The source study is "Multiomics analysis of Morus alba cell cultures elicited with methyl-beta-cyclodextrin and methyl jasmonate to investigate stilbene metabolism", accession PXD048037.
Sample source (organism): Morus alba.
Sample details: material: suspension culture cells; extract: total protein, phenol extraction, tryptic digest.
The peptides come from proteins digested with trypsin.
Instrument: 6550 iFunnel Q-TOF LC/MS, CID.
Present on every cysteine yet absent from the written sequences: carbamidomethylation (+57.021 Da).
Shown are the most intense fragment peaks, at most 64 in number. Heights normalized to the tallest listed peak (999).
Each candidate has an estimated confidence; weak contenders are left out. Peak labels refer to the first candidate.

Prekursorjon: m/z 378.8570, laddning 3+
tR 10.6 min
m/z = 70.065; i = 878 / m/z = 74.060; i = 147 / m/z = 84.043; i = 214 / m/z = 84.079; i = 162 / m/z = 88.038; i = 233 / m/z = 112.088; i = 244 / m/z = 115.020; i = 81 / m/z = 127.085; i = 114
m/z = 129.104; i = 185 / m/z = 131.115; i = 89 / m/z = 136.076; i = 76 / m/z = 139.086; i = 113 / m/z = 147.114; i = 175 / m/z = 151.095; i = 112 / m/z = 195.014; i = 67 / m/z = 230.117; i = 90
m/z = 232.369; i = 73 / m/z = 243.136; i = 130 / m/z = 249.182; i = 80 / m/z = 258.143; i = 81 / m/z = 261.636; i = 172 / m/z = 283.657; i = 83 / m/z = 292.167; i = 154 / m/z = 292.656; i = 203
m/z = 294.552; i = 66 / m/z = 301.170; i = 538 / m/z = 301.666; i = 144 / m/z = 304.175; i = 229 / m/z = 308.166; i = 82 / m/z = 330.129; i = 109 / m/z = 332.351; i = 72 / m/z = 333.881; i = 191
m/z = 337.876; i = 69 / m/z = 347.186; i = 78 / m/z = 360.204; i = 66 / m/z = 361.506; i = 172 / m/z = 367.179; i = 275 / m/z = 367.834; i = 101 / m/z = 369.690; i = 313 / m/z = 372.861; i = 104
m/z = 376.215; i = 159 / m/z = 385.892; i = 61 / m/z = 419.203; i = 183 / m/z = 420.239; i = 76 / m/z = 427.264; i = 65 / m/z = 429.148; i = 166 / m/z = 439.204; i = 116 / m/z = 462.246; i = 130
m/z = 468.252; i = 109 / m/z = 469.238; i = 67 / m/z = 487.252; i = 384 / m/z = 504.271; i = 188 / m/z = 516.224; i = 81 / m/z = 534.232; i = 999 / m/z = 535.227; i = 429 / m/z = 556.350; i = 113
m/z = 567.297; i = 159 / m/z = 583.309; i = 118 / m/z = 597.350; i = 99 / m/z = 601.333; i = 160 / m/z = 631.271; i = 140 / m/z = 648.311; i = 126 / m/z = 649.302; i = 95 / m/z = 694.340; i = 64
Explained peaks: 147.114 -> y1 | 74.060 -> y1^2+ | 376.215 -> y3 | 504.271 -> y4 | 601.333 -> y5 | 301.170 -> y5^2+ | 304.175 -> b2 | 419.203 -> b3 | 534.232 -> b4 | 631.271 -> b5 | 258.143 -> y2-17 | 487.252 -> y4-17 | 583.309 -> y5-18 | 292.167 -> y5-18^2+ | 292.656 -> y5-17^2+ | 516.224 -> b4-18 | 70.065 -> immonium P | 84.043 -> immonium Q-17 | 84.079 -> immonium K-17 | 88.038 -> immonium D | 112.088 -> immonium R-17
Suggested sequence: RFDDPQTQK
Probability correct: 0.99
PTMs: none
Monoisotopic mass: 1133.5465 Da
Error: +2.3 ppm
Matched intensity: 52%
Backbone bonds with an ion: 6 of 8
Protein: Heat shock 70 kDa protein, mitochondrial (L484_014800, W9SKK5)
Location: 127-135
Precursor neutral mass: 1133.549 Da
Residues whose order the peaks leave open: R1-F2, T7-Q8